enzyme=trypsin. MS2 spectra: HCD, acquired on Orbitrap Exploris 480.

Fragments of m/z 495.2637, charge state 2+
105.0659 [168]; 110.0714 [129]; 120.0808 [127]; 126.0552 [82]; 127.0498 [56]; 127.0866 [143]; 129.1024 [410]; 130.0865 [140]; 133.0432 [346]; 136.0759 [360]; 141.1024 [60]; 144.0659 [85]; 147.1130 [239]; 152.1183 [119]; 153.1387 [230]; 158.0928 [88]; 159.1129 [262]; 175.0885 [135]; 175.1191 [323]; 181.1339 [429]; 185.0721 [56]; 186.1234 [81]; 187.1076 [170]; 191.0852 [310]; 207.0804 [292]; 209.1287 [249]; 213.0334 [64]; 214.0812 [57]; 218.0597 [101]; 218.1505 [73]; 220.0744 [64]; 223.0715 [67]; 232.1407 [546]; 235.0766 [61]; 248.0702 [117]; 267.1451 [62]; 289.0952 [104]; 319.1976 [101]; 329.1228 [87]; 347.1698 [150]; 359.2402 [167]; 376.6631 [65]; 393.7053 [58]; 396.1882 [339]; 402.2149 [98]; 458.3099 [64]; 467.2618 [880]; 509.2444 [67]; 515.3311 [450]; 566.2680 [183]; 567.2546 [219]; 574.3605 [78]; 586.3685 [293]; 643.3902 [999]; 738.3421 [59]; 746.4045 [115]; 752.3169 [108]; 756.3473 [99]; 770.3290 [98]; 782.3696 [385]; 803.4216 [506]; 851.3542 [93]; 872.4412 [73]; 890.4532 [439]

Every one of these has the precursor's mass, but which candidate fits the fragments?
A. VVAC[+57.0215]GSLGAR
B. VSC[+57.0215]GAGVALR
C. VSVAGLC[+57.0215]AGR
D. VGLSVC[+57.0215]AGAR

B
How many b and y ions match? 3 for A, 10 for B, 6 for C and 2 for D.

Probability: 0.99
Explained peaks: y1 +R (175.12), y3 +AL (359.24), y4 +V (458.31), y5 +G (515.33), y6 +A (586.37), y7 +G (643.39), y8 +C[+57.0215] (803.42), y8++ (402.21), y9 +S (890.45), b2 +VS (187.11), y1-NH3 (158.09), y8-NH3++ (393.71), y9-H2O (872.44), a2 (159.11), int C[+57.0215]GA (289.10), immonium C(cam) (133.04)